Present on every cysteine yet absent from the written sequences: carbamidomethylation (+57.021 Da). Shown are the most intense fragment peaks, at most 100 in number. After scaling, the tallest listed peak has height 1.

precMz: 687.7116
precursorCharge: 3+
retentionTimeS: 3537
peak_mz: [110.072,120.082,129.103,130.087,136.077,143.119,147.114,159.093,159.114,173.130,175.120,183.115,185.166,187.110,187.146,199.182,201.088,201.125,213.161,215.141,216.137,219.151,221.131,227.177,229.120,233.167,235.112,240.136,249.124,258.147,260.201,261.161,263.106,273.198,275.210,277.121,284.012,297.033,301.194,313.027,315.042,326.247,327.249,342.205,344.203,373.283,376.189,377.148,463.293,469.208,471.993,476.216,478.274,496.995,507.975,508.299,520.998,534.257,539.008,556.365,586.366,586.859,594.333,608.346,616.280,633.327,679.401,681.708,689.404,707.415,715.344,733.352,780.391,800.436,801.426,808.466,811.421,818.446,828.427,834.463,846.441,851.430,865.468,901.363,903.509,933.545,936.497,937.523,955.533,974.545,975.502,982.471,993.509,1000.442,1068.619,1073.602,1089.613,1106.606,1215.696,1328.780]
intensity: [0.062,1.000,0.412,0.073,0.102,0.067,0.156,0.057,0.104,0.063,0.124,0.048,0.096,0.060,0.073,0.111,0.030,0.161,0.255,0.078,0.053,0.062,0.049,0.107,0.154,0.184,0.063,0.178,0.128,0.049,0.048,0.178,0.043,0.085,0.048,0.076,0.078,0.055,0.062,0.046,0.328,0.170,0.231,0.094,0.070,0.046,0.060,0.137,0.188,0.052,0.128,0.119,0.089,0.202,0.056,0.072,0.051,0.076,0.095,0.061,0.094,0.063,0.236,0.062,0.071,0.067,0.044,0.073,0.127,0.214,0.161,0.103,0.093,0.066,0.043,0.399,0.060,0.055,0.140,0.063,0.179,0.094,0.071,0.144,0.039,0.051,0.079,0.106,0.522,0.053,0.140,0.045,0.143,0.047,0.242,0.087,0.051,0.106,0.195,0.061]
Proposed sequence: EKNDFVIFLFTLMTSKK [0.99]
Modifications: none
Molecular formula: C97H153N21O26S
Calculated monoisotopic mass: 2060.1016 Da
From protein: Short transient receptor potential channel 4-associated protein (TRPC4AP, Q8TEL6)
Residues: 186-202
Taxon: Homo sapiens
Peak annotations: 147.114: y1, 275.210: y2, 463.293: y4, 594.333: y5, 707.415: y6, 808.466: y7, 955.533: y8, 478.274: y8(2+), 1068.619: y9, 1215.696: y10, 608.346: y10(2+), 1328.780: y11, 258.147: b2, 733.352: b6, 846.441: b7, 993.509: b8, 1106.606: b9, 129.103: y1-18, 130.087: y1-17, 689.404: y6-18, 937.523: y8-18, 240.136: b2-18, 469.208: b4-18, 235.112: b4-18(2+), 616.280: b5-18, 715.344: b6-18, 828.427: b7-18, 975.502: b8-18, 818.446: a7, 681.708: p-18(3+), 185.166: internal VI-28, 187.146: internal TL-28, 213.161: internal VI, 215.141: internal TL, 216.137: internal SK, 221.131: internal FT-28, 233.167: internal IF-28, 249.124: internal FT, 261.161: internal IF, 263.106: internal DF, 377.148: internal NDF, 476.216: internal NDFV, 120.082: imm(F)

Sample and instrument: Material from Homo sapiens was analysed. Note that fragmentation was by HCD.